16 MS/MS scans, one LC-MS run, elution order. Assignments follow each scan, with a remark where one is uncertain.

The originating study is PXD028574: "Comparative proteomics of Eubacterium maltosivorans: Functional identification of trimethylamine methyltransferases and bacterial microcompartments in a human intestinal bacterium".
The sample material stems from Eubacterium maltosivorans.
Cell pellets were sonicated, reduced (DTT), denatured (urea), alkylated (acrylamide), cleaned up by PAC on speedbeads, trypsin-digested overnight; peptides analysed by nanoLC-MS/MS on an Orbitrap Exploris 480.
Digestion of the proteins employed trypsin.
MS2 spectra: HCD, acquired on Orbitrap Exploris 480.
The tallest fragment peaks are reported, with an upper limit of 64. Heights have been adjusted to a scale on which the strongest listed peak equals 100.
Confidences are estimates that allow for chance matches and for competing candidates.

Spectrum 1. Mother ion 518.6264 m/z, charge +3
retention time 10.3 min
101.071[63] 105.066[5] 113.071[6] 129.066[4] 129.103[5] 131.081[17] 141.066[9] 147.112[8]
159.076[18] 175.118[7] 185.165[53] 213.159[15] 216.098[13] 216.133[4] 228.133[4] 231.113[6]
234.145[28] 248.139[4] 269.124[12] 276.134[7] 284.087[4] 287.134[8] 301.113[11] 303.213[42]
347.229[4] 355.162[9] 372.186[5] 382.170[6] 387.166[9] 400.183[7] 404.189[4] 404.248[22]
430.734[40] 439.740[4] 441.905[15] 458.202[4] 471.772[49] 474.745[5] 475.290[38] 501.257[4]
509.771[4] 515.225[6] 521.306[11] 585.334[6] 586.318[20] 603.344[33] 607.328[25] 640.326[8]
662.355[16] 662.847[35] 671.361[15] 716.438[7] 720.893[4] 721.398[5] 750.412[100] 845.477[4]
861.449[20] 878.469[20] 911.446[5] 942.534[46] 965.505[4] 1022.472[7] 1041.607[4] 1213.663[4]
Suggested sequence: IVQGDVPEGLKDKR, probability 98%
Calculated mass: 1552.8573 Da
Explained intensity: 44%
Backbone bonds with an ion: 9 of 13
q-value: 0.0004
Organism: Eubacterium maltosivorans
Precursor neutral mass: 1552.857 Da
Fragment assignments:
m/z 175.118: y1
m/z 303.213: y2
m/z 716.438: y6
m/z 845.477: y7
m/z 942.534: y8
m/z 471.772: y8(2+)
m/z 1041.607: y9
m/z 521.306: y9(2+)
m/z 1213.663: y11
m/z 607.328: y11(2+)
m/z 671.361: y12(2+)
m/z 720.893: y13(2+)
m/z 213.159: b2
m/z 662.355: y12-H2O(2+)
m/z 662.847: y12-NH3(2+)
m/z 185.165: a2
m/z 301.113: QGD internal
m/z 400.183: VQGD internal
m/z 640.326: PEGLKD internal
m/z 101.071: imm. Q
m/z 721.398: y13(2+) 13C

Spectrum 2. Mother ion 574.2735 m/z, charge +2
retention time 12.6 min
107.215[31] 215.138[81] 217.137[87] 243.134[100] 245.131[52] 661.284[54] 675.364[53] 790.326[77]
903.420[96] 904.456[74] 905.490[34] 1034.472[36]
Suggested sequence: IMIEADDNAR, probability 90%
Calculated mass: 1146.5339 Da
Explained intensity: 75%
Backbone bonds with an ion: 4 of 9
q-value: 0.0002
Organism: Eubacterium maltosivorans
Precursor neutral mass: 1146.532 Da
Fragment assignments:
m/z 661.284: y6
m/z 790.326: y7
m/z 903.420: y8
m/z 1034.472: y9
m/z 245.131: b2
m/z 217.137: a2
m/z 215.138: IE-CO internal
m/z 243.134: IE internal

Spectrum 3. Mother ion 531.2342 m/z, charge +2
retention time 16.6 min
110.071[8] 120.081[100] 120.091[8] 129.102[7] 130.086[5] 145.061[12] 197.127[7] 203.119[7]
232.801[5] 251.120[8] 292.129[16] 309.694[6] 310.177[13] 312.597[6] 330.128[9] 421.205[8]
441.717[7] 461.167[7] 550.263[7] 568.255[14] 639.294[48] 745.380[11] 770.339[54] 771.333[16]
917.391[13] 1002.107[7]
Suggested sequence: SGFMAEEYK, probability 99%
Calculated mass: 1060.4535 Da
Explained intensity: 75%
Backbone bonds with an ion: 5 of 8
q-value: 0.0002
Organism: Eubacterium maltosivorans
Precursor neutral mass: 1060.454 Da
Fragment assignments:
m/z 310.177: y2
m/z 568.255: y4
m/z 639.294: y5
m/z 770.339: y6
m/z 917.391: y7
m/z 145.061: b2
m/z 292.129: b3
m/z 129.102: y1-H2O
m/z 130.086: y1-NH3
m/z 421.205: y3-H2O
m/z 330.128: AEE internal
m/z 461.167: MAEE internal
m/z 120.081: imm. F

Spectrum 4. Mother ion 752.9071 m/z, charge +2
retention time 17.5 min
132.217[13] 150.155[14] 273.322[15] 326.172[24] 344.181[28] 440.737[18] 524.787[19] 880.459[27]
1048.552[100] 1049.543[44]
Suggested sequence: ETILPAPESAHAIR, probability 60%
Precursor neutral mass: 1503.800 Da
Fragment assignments:
m/z 880.459: y8
m/z 440.737: y8(2+)
m/z 1048.552: y10
m/z 524.787: y10(2+)
m/z 344.181: b3
m/z 326.172: b3-H2O

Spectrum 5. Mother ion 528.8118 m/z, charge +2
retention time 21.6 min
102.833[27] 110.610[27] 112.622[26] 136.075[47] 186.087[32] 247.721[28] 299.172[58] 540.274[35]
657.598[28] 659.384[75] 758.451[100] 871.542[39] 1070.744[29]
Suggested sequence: NAIVSIVNAR, probability 90%
Calculated mass: 1055.6087 Da
Explained intensity: 55%
Backbone bonds with an ion: 3 of 9
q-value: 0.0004
Organism: Eubacterium maltosivorans
Precursor neutral mass: 1055.609 Da
Fragment assignments:
m/z 659.384: y6
m/z 758.451: y7
m/z 871.542: y8
m/z 186.087: b2
m/z 299.172: b3

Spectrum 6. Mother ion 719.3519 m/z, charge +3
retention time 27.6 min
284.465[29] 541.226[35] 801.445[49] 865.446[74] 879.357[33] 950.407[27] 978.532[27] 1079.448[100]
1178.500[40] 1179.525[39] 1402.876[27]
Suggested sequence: TMTREEMAEVLSTNGM[+15.9949]LVK, probability 90%
Calculated mass: 2155.0323 Da
Explained intensity: 73%
Backbone bonds with an ion: 5 of 18
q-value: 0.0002
Organism: Eubacterium maltosivorans
Precursor neutral mass: 2155.034 Da
Fragment assignments:
m/z 865.446: y8
m/z 978.532: y9
m/z 879.357: b7
m/z 950.407: b8
m/z 1079.448: b9
m/z 1178.500: b10
m/z 801.445: y8-CH4SO

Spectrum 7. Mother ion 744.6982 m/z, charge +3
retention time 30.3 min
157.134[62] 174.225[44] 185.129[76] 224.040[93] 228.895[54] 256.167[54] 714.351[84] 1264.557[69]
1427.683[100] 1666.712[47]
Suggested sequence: ALAAETFTPGDWQYANAHLR, probability 60%
Precursor neutral mass: 2231.073 Da
Fragment assignments:
m/z 1427.683: y12
m/z 714.351: y12(2+)
m/z 185.129: b2
m/z 256.167: b3
m/z 157.134: a2

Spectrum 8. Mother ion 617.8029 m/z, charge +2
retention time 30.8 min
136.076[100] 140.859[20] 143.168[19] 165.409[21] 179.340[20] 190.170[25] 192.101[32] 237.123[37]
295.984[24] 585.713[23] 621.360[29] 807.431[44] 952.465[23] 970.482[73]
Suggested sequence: YTYADLDVFK, probability 90%
Calculated mass: 1233.5918 Da
Explained intensity: 62%
Backbone bonds with an ion: 3 of 9
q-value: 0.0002
Organism: Eubacterium maltosivorans
Precursor neutral mass: 1233.591 Da
Fragment assignments:
m/z 621.360: y5
m/z 807.431: y7
m/z 970.482: y8
m/z 952.465: y8-H2O
m/z 237.123: a2
m/z 136.076: imm. Y

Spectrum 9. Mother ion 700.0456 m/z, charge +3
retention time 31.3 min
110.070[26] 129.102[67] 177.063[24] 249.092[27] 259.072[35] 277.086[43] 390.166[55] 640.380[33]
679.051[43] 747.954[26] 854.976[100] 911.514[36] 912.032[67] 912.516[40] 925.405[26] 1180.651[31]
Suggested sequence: M[+15.9949]ELSQLTVHEINGLIEKK, probability 60%
Precursor neutral mass: 2097.115 Da
Fragment assignments:
m/z 1180.651: y10
m/z 640.380: y11(2+)
m/z 854.976: y15(2+)
m/z 911.514: y16(2+)
m/z 277.086: b2
m/z 390.166: b3
m/z 129.102: y1-H2O
m/z 259.072: b2-H2O
m/z 249.092: a2
m/z 110.070: imm. H

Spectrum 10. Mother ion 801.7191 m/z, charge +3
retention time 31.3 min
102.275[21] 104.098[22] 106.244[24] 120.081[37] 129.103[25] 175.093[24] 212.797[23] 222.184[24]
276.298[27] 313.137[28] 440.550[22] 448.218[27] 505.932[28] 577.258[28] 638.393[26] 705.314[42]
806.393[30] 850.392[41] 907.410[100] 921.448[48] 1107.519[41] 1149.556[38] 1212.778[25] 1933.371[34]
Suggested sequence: GVHVNDDLAIDFTVTTQEGSER, probability 90%
Calculated mass: 2402.1350 Da
Explained intensity: 54%
Backbone bonds with an ion: 8 of 21
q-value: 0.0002
Organism: Eubacterium maltosivorans
Precursor neutral mass: 2402.135 Da
Fragment assignments:
m/z 448.218: y4
m/z 577.258: y5
m/z 705.314: y6
m/z 907.410: y8
m/z 1107.519: y10
m/z 850.392: b8
m/z 921.448: b9
m/z 1149.556: b11
m/z 129.103: a2
m/z 120.081: imm. F

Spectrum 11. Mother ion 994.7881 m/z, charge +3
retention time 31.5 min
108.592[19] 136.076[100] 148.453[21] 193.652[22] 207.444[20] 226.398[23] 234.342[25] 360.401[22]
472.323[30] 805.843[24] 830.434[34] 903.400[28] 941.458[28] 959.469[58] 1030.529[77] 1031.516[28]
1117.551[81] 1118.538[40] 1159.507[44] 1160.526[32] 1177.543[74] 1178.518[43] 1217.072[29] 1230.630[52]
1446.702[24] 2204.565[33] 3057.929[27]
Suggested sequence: EGYNPYREPAPDFSELSAEDQDALIR, probability 90%
Calculated mass: 2981.3679 Da
Explained intensity: 58%
Backbone bonds with an ion: 8 of 25
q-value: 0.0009
Organism: Eubacterium maltosivorans
Precursor neutral mass: 2981.342 Da
Fragment assignments:
m/z 472.323: y4
m/z 830.434: y7
m/z 959.469: y8
m/z 1030.529: y9
m/z 1117.551: y10
m/z 1230.630: y11
m/z 1446.702: y13
m/z 1177.543: b10
m/z 941.458: y8-H2O
m/z 1159.507: b10-H2O
m/z 136.076: imm. Y

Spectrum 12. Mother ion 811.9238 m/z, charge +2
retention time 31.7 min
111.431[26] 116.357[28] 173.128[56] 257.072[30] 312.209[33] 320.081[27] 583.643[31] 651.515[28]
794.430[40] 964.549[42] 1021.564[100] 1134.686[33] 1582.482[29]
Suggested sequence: GTSDQLGGIVSAVYGAK, probability 60%
Precursor neutral mass: 1621.833 Da
Fragment assignments:
m/z 794.430: y8
m/z 964.549: y10
m/z 1021.564: y11

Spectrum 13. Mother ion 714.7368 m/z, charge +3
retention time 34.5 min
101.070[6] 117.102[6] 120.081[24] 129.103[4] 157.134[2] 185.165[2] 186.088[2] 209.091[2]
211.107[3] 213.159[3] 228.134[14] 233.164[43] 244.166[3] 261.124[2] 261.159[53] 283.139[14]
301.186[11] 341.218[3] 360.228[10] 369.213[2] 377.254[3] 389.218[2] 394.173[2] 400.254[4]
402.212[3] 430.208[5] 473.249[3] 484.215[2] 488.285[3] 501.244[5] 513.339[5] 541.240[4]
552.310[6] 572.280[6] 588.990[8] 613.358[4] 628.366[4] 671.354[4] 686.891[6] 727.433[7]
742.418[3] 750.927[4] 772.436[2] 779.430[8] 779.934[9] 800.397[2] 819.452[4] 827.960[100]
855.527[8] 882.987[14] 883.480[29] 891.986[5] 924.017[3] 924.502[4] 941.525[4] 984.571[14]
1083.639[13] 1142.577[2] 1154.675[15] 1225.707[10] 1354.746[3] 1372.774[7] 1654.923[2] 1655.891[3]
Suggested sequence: FLVQPGQFAAVEKVDIVGPK, probability 99%
Calculated mass: 2141.1885 Da
Explained intensity: 87%
Backbone bonds with an ion: 17 of 19
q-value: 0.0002
Organism: Eubacterium maltosivorans
Precursor neutral mass: 2141.189 Da
Fragment assignments:
m/z 244.166: y2
m/z 301.186: y3
m/z 400.254: y4
m/z 513.339: y5
m/z 628.366: y6
m/z 727.433: y7
m/z 855.527: y8
m/z 984.571: y9
m/z 1083.639: y10
m/z 1154.675: y11
m/z 1225.707: y12
m/z 613.358: y12(2+)
m/z 1372.774: y13
m/z 686.891: y13(2+)
m/z 750.927: y14(2+)
m/z 779.430: y15(2+)
m/z 1654.923: y16
m/z 827.960: y16(2+)
m/z 891.986: y17(2+)
m/z 941.525: y18(2+)
m/z 261.159: b2
m/z 360.228: b3
m/z 488.285: b4
m/z 129.103: y1-H2O
m/z 742.418: y14-NH3(2+)
m/z 819.452: y16-NH3(2+)
m/z 882.987: y17-H2O(2+)
m/z 883.480: y17-NH3(2+)
m/z 233.164: a2
m/z 185.165: LV-CO internal
m/z 186.088: GQ internal
m/z 213.159: LV internal
m/z 228.134: VQ internal
m/z 283.139: QPG internal
m/z 341.218: LVQ internal
m/z 389.218: FAAV internal
m/z 430.208: PGQF internal
m/z 501.244: PGQFA internal
m/z 572.280: PGQFAA internal
m/z 101.070: imm. Q
m/z 120.081: imm. F
m/z 779.934: y15(2+) 13C

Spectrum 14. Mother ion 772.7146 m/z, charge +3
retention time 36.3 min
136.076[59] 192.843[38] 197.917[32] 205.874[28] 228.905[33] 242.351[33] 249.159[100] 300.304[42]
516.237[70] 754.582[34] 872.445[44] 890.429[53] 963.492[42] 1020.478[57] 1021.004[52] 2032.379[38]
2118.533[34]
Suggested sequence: LYNFLDNSAMFKGTVVPEDR, probability 60%
Precursor neutral mass: 2315.122 Da
Fragment assignments:
m/z 516.237: y4
m/z 872.445: y8
m/z 963.492: y17(2+)
m/z 1020.478: y18(2+)
m/z 249.159: a2
m/z 136.076: imm. Y

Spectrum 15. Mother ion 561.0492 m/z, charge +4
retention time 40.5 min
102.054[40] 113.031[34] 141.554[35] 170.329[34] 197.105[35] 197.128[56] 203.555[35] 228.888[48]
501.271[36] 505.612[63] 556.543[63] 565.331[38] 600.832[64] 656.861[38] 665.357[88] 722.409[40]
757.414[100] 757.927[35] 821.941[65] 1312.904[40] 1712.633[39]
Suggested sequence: QLEDLEALEAKLEGEIRER, probability 90%
Calculated mass: 2240.1648 Da
Explained intensity: 48%
Backbone bonds with an ion: 6 of 18
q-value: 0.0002
Organism: Eubacterium maltosivorans
Precursor neutral mass: 2240.168 Da
Fragment assignments:
m/z 501.271: y8(2+)
m/z 565.331: y9(2+)
m/z 600.832: y10(2+)
m/z 665.357: y11(2+)
m/z 757.414: y13(2+)
m/z 821.941: y14(2+)
m/z 556.543: precursor-H2O(4+)
m/z 102.054: imm. E

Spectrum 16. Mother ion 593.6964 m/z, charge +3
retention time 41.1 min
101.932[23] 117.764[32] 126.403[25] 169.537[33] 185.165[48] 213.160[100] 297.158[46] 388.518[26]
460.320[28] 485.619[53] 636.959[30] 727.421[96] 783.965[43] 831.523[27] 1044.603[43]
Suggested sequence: IVIPAQISDALLEKIR, probability 60%
Precursor neutral mass: 1778.067 Da
Fragment assignments:
m/z 1044.603: y9
m/z 727.421: y13(2+)
m/z 783.965: y14(2+)
m/z 213.160: b2
m/z 185.165: a2
m/z 297.158: PAQ internal